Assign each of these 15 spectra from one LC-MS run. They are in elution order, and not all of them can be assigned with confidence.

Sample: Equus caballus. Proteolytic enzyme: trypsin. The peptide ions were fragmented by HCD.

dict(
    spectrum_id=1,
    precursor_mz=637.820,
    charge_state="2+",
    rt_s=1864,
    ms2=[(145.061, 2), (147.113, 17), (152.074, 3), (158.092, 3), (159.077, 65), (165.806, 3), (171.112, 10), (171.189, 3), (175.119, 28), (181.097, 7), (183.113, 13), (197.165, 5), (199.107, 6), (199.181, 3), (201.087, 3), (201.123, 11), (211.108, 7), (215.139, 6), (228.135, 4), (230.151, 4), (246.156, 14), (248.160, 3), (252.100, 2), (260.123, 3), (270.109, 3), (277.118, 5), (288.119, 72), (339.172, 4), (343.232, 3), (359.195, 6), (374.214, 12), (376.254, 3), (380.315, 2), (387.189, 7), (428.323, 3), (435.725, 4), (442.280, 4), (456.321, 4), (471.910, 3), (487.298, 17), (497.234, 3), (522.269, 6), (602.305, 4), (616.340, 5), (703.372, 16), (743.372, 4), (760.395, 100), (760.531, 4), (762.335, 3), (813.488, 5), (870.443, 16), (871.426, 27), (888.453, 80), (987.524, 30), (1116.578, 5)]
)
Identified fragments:
y7 760.40
y8 888.45
b3 288.12
b2 159.08
y9 987.52
y1 175.12
y8-NH3 871.43
y4 487.30
y6 703.37
y8-H2O 870.44
y2 246.16
y3 374.21
b4 387.19
a4 359.20
y5 616.34
y7-NH3 743.37
y8-H2O(2+) 435.73
int. VQ 228.14
y1-NH3 158.09
int. AE 201.09
a3 260.12
b3-H2O 270.11
b5-H2O 497.23
int. GS 145.06
Ranking:
1. SAEVQGSELQAR (0.99)
Source protein: Basal cell adhesion molecule (BCAM, A0A9L0SUV9)
Precursor neutral mass: 1273.625 Da
Specificity: one end was not made by the enzyme

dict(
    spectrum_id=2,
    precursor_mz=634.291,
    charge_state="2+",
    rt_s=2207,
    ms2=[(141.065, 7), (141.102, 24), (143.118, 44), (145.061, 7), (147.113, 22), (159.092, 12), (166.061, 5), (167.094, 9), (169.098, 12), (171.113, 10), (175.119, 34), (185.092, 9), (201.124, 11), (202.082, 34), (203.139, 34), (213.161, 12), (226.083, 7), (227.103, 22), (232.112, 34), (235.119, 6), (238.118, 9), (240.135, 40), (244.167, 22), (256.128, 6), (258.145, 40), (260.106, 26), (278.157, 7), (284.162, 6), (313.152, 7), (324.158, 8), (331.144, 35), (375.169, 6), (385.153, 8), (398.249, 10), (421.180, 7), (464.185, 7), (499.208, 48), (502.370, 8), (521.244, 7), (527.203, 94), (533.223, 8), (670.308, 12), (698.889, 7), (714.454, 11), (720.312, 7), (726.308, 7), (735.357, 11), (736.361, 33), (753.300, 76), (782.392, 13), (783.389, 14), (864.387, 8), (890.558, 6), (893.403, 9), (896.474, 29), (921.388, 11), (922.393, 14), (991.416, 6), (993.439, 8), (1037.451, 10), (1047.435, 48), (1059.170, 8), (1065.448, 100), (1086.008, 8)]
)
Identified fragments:
b11 1065.45
b5 527.20
b7 753.30
b11-H2O 1047.44
a5 499.21
int. SGL-H2O 240.14
int. SGL 258.15
y2 203.14
b2 202.08
b9 921.39
a11 1037.45
int. PAS-H2O 238.12
int. PEP 324.16
b11(2+) 533.22
int. GHPE 421.18
int. PASG 313.15
int. PAS 256.13
Ranking:
1. SNMGHPEPASGLA (0.70)
Precursor neutral mass: 1266.567 Da

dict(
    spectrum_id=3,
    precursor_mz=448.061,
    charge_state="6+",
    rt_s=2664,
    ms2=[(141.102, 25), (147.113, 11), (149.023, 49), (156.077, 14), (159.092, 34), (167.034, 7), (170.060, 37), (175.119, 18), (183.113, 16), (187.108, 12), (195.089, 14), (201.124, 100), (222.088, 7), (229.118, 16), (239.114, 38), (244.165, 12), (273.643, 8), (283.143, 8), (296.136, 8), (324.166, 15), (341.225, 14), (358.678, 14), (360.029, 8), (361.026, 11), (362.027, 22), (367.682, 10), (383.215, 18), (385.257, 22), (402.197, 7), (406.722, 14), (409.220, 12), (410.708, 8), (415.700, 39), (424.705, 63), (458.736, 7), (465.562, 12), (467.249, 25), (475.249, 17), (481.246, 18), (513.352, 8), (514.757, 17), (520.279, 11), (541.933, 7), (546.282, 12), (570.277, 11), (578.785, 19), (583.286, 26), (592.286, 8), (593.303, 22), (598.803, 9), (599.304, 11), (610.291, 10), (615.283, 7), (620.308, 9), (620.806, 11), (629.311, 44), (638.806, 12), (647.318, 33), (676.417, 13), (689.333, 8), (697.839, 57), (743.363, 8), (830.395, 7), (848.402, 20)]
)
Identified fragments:
int. DL-CO 201.12
b8(2+) 424.71
y11(2+) 697.84
b6-H2O 629.31
b8-H2O(2+) 415.70
b2 239.11
y9(2+) 583.29
b8 848.40
y3 383.22
b9(2+) 481.25
y7(2+) 475.25
int. DL 229.12
b6(2+) 324.17
y1 156.08
int. HG 195.09
b7-H2O(2+) 358.68
b4 409.22
y11(3+) 465.56
b5 546.28
y10-NH3(2+) 638.81
y4 520.28
b7(2+) 367.68
b5(2+) 273.64
b3 296.14
b8-H2O 830.40
Ranking:
1. THGIHTSNIVDLTQTDRC[Carbamidomethyl]LHARH picked at isotope +1 (0.99)
Source protein: Uterocalin (Q28388)
Precursor neutral mass: 2682.322 Da (M+1 peak)

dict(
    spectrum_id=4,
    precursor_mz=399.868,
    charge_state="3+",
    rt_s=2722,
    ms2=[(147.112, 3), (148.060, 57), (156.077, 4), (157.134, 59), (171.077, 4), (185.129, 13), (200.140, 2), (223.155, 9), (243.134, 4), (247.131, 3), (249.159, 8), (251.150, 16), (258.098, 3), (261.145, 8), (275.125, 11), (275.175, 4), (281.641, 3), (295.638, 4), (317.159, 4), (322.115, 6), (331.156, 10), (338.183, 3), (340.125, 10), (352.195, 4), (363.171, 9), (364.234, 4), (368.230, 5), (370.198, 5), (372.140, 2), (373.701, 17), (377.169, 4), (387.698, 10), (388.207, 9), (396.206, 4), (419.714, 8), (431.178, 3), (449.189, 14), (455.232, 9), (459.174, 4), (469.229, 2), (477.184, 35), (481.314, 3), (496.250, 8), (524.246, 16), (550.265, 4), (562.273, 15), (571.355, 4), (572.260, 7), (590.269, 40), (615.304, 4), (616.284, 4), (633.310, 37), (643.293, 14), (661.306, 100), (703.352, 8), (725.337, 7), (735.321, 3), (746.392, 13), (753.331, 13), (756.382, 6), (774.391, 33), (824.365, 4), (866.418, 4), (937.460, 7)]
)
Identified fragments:
b6 661.31
a2 157.13
y1 148.06
a6 633.31
int. SDHH 477.18
b7 774.39
int. HI 251.15
b5 524.25
b6-H2O 643.29
a7 746.39
b2 185.13
int. HH 275.13
int. SDH 340.13
b6(2+) 331.16
b7(2+) 387.70
int. HHI 388.21
int. HI-CO 223.16
a5 496.25
y2 261.15
b8 937.46
int. SDH-H2O 322.12
b7-H2O 756.38
y2-H2O 243.13
int. HH-CO 247.13
b8(2+) 469.23
Ranking:
1. ALSDHHIYLE (0.98)
Source protein: Fructose-bisphosphate aldolase (ALDOA, A0A3Q2L254)
Precursor neutral mass: 1196.582 Da
Specificity: one end was not made by the enzyme

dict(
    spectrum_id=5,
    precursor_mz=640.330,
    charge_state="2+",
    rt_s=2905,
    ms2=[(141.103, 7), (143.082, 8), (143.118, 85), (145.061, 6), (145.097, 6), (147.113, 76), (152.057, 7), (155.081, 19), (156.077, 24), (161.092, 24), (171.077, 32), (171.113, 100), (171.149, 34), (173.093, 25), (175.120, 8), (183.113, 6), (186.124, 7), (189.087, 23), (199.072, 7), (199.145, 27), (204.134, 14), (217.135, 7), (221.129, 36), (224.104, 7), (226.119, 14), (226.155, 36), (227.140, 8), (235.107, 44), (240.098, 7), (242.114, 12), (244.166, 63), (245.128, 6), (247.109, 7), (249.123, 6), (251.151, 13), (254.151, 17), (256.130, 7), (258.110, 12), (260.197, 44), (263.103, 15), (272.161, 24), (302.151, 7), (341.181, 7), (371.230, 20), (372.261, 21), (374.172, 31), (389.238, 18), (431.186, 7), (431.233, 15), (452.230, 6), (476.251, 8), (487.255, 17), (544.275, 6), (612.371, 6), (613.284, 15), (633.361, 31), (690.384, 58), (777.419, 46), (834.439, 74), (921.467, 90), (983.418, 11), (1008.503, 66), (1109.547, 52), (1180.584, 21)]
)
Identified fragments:
b2 171.11
y9 921.47
a2 143.12
y1 147.11
y8 834.44
y10 1008.50
a3 244.17
y6 690.38
y11 1109.55
y7 777.42
y2 260.20
int. TS-H2O 171.08
int. PFE 374.17
y5 633.36
int. AT 173.09
int. TS-CO 161.09
b3 272.16
int. TS 189.09
y12 1180.58
y3-H2O 371.23
int. GP 155.08
y3 389.24
b3-H2O 254.15
int. PFEL 487.26
int. SGP 242.11
int. SGP-H2O 224.10
int. PF-CO 217.14
int. GPF 302.15
b4-H2O 341.18
int. PF 245.13
int. AT-CO 145.10
y9-H2O(2+) 452.23
int. SG 145.06
Ranking:
1. VATSSGSGPFELK (0.99)
Source protein: Pseudouridine 5'-phosphatase (PUDP, F6Q1R8)
Precursor neutral mass: 1278.645 Da
Specificity: one end was not made by the enzyme

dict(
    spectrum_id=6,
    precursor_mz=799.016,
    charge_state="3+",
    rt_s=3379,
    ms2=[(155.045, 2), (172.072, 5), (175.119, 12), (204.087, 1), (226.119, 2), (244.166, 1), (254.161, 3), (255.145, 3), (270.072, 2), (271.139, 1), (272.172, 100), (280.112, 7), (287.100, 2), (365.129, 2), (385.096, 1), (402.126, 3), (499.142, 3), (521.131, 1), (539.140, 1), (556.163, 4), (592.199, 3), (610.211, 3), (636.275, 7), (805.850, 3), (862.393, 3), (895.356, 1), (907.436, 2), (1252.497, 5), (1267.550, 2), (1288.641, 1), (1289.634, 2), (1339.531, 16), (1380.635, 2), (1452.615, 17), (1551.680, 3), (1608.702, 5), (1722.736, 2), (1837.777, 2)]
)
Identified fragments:
y2 272.17
y1 175.12
b2 172.07
b6-NH3 556.16
b5-NH3 499.14
y16(2+) 862.39
y2-NH3 255.15
y2-H2O 254.16
b4 402.13
y15(2+) 805.85
b3 287.10
b3-NH3 270.07
b2-NH3 155.05
y8 907.44
b4-NH3 385.10
int. NGV 271.14
Ranking:
1. GNDDNGVISGNWSGDYSGGRDPR (0.90)
Source protein: protein-glutamine gamma-glutamyltransferase (TGM3, F6YMM5)
Precursor neutral mass: 2394.026 Da
Specificity: one end was not made by the enzyme

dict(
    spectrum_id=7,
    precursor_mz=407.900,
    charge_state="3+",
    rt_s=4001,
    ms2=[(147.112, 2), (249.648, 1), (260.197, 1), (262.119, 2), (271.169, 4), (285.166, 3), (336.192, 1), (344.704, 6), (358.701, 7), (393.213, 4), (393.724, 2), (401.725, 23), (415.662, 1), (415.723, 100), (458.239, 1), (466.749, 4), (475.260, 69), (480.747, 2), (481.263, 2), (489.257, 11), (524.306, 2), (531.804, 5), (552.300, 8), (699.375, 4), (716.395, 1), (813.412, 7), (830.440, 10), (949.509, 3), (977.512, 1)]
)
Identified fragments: no ion series assigned
Ranking: unidentified
Precursor neutral mass: 1220.678 Da

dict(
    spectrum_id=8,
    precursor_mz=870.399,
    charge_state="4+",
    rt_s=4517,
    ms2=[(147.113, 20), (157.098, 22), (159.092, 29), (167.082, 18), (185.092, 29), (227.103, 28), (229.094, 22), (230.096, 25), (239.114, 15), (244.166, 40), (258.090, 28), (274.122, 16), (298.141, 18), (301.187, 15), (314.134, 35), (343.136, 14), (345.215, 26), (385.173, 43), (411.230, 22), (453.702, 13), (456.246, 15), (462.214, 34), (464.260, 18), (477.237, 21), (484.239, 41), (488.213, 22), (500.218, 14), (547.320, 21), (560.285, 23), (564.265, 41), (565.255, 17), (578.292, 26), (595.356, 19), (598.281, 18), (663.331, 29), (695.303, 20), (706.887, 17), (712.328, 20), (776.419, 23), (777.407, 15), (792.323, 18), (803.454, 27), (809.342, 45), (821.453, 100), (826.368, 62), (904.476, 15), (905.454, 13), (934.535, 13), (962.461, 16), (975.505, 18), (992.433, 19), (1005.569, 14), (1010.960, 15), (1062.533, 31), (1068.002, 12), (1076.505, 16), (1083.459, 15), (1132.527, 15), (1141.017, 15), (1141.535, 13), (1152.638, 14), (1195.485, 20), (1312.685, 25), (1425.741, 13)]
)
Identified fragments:
y7 821.45
b8 826.37
b8-NH3 809.34
b4 385.17
b5 484.24
y2 244.17
b3 314.13
b2 185.09
int. PC[Carbamidomethyl] 258.09
int. PE 227.10
y7-H2O 803.45
int. PELHT 578.29
y3 345.22
y11 1312.69
int. PC[Carbamidomethyl]-CO 230.10
a2 157.10
int. NN 229.09
y7(2+) 411.23
b7-NH3 695.30
b7 712.33
y1 147.11
y5 595.36
b2-H2O 167.08
y4-H2O 464.26
int. PEA 298.14
b6 598.28
y19(2+) 1076.51
y17(2+) 962.46
int. C[Carbamidomethyl]L 274.12
a5 456.25
y20(2+) 1141.02
y18-NH3(2+) 1010.96
b10 1083.46
y20-NH3(2+) 1132.53
int. HT 239.11
int. PC[Carbamidomethyl]LE 500.22
y10 1152.64
int. NNN 343.14
y9 1005.57
y12 1425.74
y15(2+) 905.45
y8 934.54
y19-NH3(2+) 1068.00
Ranking:
1. SPEAVNNNPC[Carbamidomethyl]LENNGGC[Carbamidomethyl]SHLC[Carbamidomethyl]FALPELHTPK picked at isotope +2 (0.65)
2. SPEAVNNNPC[Carbamidomethyl]LENN[Deamidated]GGC[Carbamidomethyl]SHLC[Carbamidomethyl]FALPELHTPK picked at isotope +1 (0.25)
Deamidation and a 13C precursor both add about 1 Da.
Source protein: Low-density lipoprotein receptor-related protein 2 (LRP2, F6ZGI6)
Precursor neutral mass: 3477.567 Da (M+2 peak)

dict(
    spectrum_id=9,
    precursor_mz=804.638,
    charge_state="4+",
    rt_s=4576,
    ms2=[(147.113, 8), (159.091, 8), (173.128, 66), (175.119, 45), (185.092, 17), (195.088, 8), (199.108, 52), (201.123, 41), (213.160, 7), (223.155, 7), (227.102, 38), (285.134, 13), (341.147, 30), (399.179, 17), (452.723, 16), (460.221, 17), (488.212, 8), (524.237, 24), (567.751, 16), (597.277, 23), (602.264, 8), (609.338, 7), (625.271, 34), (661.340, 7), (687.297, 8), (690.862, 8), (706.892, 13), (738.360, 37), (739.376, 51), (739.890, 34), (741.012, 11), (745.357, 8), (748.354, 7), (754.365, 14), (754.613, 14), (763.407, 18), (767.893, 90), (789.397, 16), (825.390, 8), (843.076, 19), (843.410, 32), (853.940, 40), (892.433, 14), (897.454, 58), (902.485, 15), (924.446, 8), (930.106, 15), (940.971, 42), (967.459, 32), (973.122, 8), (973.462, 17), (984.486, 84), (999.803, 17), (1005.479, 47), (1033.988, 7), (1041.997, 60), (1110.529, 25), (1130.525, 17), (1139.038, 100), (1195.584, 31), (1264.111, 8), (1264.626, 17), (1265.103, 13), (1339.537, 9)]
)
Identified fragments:
y21(2+) 1139.04
y13(2+) 767.89
y18(2+) 984.49
a2 173.13
y19(2+) 1042.00
y16(2+) 897.45
int. PE-CO 199.11
y27(3+) 1005.48
y1 175.12
y17(2+) 940.97
b2 201.12
y15(2+) 853.94
int. PE 227.10
int. PENFHI 738.36
int. PENFH 625.27
y23(3+) iso1 843.41
y22(2+) 1195.58
int. PEN 341.15
y20(2+) 1110.53
b5-NH3 524.24
y23(3+) 843.08
y26(3+) iso1 973.46
int. SP 185.09
int. NFH 399.18
y21-NH3(2+) 1130.53
y6-NH3 789.40
y7-NH3 902.49
y25(3+) 930.11
y27(4+) 754.37
y27(4+) iso1 754.61
int. FH 285.13
b7 825.39
y23(2+) 1264.11
int. GH 195.09
y26(3+) 973.12
int. PENF 488.21
y11(2+) 690.86
y5-NH3 661.34
Ranking:
1. LSPENFHIGHDSSSTAGPSC[Carbamidomethyl]TILQEAFRR picked at isotope +1 (0.98)
Source protein: Beta-hexosaminidase (HEXB, F6VE62)
Precursor neutral mass: 3214.523 Da (M+1 peak)

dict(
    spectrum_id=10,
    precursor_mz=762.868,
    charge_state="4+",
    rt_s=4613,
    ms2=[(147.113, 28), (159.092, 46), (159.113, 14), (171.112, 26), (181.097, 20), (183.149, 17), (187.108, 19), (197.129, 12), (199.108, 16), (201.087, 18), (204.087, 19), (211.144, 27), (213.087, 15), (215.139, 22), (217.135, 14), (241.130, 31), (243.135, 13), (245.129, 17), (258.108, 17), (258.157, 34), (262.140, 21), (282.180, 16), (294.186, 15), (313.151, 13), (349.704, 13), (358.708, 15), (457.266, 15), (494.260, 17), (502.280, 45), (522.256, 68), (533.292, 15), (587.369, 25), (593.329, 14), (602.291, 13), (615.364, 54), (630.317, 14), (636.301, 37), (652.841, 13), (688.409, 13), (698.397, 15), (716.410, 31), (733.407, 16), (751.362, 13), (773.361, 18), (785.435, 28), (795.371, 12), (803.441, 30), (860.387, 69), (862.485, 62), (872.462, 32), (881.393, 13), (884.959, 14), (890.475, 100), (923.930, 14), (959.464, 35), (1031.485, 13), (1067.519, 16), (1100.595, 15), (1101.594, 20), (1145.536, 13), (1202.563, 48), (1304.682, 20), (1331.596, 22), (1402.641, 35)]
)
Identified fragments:
b8 890.48
y7 860.39
y4 522.26
a8 862.49
b5 615.36
y10 1202.56
imm W 159.09
b4 502.28
y5 636.30
y8 959.46
y12 1402.64
b2 258.16
b8-H2O 872.46
b2-NH3 241.13
b6 716.41
b7 803.44
y1 147.11
b7-H2O 785.44
int. VA 171.11
a5 587.37
y11 1331.60
int. IT 215.14
y2 262.14
int. PT-H2O 181.10
int. SV 187.11
int. AE 201.09
y6 773.36
int. PF 245.13
b9(2+) 494.26
int. GAE 258.11
int. PT 199.11
b6(2+) 358.71
b6-H2O 698.40
int. PF-CO 217.14
int. SV-CO 159.11
b12(2+) 630.32
y9 1145.54
b6-H2O(2+) 349.70
int. PTN 313.15
y13(2+) 751.36
int. IT-H2O 197.13
Ranking:
1. TRPFITSSPTNGAESVAEGWVSHNPYDK picked at isotope +1 (0.98)
Source protein: Beta-mannosidase (MANBA, A0A9L0TSA5)
Precursor neutral mass: 3047.443 Da (M+1 peak)

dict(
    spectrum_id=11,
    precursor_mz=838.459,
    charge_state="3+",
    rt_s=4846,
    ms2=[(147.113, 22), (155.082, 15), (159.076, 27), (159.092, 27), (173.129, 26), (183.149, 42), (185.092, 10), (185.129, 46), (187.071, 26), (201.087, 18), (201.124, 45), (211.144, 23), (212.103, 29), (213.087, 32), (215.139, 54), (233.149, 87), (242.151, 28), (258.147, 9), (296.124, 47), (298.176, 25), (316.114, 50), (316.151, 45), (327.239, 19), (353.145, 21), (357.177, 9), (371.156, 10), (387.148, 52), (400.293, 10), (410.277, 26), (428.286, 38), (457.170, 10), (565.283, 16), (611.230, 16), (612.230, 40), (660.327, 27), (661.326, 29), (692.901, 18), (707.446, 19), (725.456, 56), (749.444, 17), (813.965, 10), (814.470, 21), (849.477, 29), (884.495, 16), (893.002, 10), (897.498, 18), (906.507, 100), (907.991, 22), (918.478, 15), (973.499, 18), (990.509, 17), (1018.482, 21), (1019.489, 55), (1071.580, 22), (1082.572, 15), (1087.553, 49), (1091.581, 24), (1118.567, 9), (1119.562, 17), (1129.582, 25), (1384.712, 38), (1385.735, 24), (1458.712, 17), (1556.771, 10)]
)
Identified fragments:
b17(2+) 906.51
y2 233.15
b7 725.46
y2-H2O 215.14
b4 428.29
b16(2+) 849.48
b4-H2O 410.28
y11 1129.58
int. VTP 298.18
b21(2+) 1091.58
b2-NH3 211.14
b3 327.24
b7-H2O 707.45
b13(2+) 692.90
b17-H2O(2+) 897.50
b14(2+) 749.44
b21-H2O(2+) 1082.57
a4 400.29
b15(2+) 813.97
int. PDTG 371.16
int. TGV 258.15
Ranking:
1. KVVTPLSPPTNLHLEANPDTGVLT (0.90)
Source protein: Fibronectin (FN1, Q28377)
Precursor neutral mass: 2512.355 Da
Specificity: one end was not made by the enzyme

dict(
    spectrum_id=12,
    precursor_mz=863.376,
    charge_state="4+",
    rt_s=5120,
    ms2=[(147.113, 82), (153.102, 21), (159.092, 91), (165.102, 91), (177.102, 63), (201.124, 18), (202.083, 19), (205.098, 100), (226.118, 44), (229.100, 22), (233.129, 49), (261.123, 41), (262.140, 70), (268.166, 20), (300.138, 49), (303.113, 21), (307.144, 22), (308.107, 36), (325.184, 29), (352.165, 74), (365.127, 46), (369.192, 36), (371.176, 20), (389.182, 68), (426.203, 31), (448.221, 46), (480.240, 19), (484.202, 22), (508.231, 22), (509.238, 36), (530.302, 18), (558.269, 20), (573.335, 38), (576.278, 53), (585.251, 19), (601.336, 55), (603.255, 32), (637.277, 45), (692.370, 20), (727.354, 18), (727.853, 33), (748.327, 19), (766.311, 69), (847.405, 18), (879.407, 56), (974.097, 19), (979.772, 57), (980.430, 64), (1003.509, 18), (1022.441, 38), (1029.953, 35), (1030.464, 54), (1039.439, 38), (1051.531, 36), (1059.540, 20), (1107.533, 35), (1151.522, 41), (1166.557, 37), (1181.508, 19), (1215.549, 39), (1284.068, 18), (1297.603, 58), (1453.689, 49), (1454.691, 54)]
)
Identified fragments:
b2 205.10
imm W 159.09
y1 147.11
b3 352.17
y2 262.14
a2 177.10
y10 1297.60
y25(3+) 979.77
y17(2+) iso1 1030.46
y12 iso1 1454.69
y4 576.28
int. PMA 300.14
y12 1453.69
y3 448.22
int. GFC[Carbamidomethyl] 365.13
int. PMAAHE 637.28
y20(2+) 1215.55
y9 1166.56
int. HEEI 509.24
y17(2+) 1029.95
y12(2+) iso1 727.85
int. PMAAH 508.23
int. PMAA 371.18
y4-H2O 558.27
y6 748.33
y12(2+) 727.35
y21(2+) 1284.07
Ranking:
1. FGFC[Carbamidomethyl]PMAAHEEIC[Carbamidomethyl]TTNEGVMYRVGDQWDK picked at isotope +2 (0.98)
Source protein: Fibronectin (FN1, Q28377)
Precursor neutral mass: 3449.475 Da (M+2 peak)

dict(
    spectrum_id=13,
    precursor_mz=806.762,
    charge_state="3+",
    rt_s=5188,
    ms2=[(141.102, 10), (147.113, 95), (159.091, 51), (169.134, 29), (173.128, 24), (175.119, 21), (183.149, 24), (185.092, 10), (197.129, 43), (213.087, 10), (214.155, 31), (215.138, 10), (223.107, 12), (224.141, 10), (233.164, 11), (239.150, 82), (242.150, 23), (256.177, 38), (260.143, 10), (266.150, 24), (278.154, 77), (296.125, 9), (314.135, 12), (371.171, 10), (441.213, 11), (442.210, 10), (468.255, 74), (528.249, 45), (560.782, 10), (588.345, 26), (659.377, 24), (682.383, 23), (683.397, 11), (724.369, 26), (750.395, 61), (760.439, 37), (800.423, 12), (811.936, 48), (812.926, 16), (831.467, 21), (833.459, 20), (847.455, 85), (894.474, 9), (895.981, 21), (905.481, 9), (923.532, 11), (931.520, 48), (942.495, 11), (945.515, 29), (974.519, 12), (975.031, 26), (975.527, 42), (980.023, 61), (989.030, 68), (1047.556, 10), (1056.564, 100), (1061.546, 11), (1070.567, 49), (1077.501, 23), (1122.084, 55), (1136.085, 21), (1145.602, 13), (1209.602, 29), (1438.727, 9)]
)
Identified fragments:
y1 147.11
b14(2+) 847.46
b2-NH3 239.15
y2 278.15
b4 468.26
b17(2+) 989.03
b17-H2O(2+) 980.02
imm W 159.09
b18(2+) 1070.57
b13(2+) 811.94
y4 528.25
int. PV 197.13
b2 256.18
int. IQ-CO 214.16
b16(2+) 945.52
y10 1209.60
int. PV-CO 169.13
y6 724.37
int. IQ 242.15
b6 682.38
b19(2+) 1136.09
b15(2+) 895.98
prec-H2O(3+) 800.42
int. PDT 314.14
y3 441.21
b8 923.53
int. PD 213.09
int. TI 215.14
int. PD-CO 185.09
y2-H2O 260.14
int. PDT-H2O 296.13
Ranking:
1. VRPDTIIQVWREEAPVSYMK picked at isotope +1 (0.99)
Source protein: Beta-hexosaminidase (HEXA, A0A5F5PPC4)
Precursor neutral mass: 2417.264 Da (M+1 peak)

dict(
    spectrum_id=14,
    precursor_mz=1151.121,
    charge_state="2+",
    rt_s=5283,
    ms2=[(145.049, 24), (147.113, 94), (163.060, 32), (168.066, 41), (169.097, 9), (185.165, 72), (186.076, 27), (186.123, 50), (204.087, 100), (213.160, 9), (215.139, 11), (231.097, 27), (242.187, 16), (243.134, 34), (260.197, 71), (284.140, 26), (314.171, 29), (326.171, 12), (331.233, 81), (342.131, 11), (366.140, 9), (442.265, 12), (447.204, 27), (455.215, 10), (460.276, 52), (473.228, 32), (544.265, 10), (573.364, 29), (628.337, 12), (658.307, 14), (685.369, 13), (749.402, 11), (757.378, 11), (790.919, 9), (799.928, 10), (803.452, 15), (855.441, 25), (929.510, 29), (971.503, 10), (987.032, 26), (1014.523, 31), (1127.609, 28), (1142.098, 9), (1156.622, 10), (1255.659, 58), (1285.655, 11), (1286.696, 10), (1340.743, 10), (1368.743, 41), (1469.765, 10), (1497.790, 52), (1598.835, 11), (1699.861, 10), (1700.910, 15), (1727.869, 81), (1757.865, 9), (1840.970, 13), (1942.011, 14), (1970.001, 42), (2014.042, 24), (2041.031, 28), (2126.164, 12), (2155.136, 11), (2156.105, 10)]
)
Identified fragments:
y1 147.11
b15 1727.87
y3 331.23
a2 185.17
y2 260.20
b11 1255.66
y4 460.28
b13 1497.79
b17 1970.00
b12 1368.74
int. LE 243.13
int. LETE 473.23
b9 1014.52
y5 573.36
int. IEA 314.17
y16(2+) 929.51
b10 1127.61
b18 2041.03
int. ET 231.10
y17(2+) 987.03
b15-H2O(2+) 855.44
y2-H2O 242.19
y7 803.45
b6 658.31
a17 1942.01
y6-NH3 685.37
b16 1840.97
y4-H2O 442.27
b11(2+) 628.34
b7 757.38
b13(2+) 749.40
int. LE-CO 215.14
b14 1598.84
y10-NH3 1156.62
b5 544.27
b14(2+) 799.93
b2 213.16
prec-NH3(2+) 1142.10
b14-H2O(2+) 790.92
Ranking:
1. VIDDTNVTRLQLETEIEALK picked at isotope +1 (0.99)
Precursor neutral mass: 2300.227 Da (M+1 peak)

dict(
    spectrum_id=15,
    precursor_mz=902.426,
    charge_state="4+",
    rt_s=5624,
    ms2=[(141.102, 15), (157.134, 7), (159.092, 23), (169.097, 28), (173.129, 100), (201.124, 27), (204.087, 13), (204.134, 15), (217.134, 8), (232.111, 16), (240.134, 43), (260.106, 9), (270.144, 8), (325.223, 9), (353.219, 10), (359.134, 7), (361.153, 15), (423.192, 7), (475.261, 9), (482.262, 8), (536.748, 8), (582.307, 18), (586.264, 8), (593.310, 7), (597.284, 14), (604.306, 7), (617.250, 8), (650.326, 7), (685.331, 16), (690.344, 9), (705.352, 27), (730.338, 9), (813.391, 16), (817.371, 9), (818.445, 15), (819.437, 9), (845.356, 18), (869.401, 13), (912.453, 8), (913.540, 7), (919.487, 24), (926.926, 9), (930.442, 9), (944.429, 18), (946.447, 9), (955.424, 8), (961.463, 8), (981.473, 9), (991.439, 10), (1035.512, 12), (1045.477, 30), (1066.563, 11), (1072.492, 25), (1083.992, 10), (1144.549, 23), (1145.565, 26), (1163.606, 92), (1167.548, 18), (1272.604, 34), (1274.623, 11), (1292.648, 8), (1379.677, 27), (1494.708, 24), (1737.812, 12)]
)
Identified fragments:
a2 173.13
y10 1163.61
int. PAA 240.13
b11 1272.60
b9 1045.48
int. PA 169.10
b2 201.12
y12 1379.68
y6 705.35
y8 919.49
y13 1494.71
y4(3+) 159.09
b10 1144.55
y10(2+) 582.31
y21(2+) 1167.55
int. VC[Carbamidomethyl]-CO 232.11
b12(2+) 685.33
y7 818.45
b3 361.15
y2 204.13
int. PA-CO 141.10
int. PAALED 597.28
y15(2+) 869.40
y15 1737.81
y9 1066.56
y11-H2O 1274.62
y17(2+) 991.44
int. PAAL 353.22
b8 930.44
y12(2+) 690.34
b7 817.37
y16(2+) 926.93
y4 475.26
int. VC[Carbamidomethyl] 260.11
int. PAALE 482.26
b8-H2O 912.45
y11 1292.65
y5 604.31
int. DGW 359.13
Ranking:
1. TVC[Carbamidomethyl]VYGHLDVQPAALEDGWDSEPFTLTERDGK picked at isotope +1 (0.99)
Precursor neutral mass: 3605.675 Da (M+1 peak)